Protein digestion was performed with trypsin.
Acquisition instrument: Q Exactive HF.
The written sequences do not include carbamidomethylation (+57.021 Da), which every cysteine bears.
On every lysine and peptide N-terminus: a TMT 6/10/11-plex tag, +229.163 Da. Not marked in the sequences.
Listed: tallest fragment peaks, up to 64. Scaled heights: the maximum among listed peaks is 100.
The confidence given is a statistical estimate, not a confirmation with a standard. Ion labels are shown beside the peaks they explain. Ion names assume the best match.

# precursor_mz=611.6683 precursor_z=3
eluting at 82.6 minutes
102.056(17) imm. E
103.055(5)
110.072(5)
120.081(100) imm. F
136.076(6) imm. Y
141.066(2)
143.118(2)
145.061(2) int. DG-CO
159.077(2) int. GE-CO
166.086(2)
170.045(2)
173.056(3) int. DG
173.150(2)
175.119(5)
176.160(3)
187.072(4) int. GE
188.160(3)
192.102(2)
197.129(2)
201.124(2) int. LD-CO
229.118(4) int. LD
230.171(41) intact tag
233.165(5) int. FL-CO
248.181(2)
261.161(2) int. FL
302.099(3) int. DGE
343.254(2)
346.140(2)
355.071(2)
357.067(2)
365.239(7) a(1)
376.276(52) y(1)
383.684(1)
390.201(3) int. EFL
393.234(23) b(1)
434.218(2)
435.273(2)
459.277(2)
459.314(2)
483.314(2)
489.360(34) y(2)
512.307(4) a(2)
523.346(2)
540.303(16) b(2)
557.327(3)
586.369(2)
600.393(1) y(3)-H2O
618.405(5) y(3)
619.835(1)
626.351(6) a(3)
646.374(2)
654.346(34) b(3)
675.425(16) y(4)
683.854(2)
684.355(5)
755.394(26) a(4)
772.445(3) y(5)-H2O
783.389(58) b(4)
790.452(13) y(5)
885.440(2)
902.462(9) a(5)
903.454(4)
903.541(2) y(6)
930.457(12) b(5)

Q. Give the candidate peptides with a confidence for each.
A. YFNEFLDGELK [confident]

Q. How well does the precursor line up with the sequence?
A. Calculated m/z: 611.6660; error: +3.7 ppm.

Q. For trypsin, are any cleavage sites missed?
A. None were missed.

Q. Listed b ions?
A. b1, b2, b3, b4 and b5.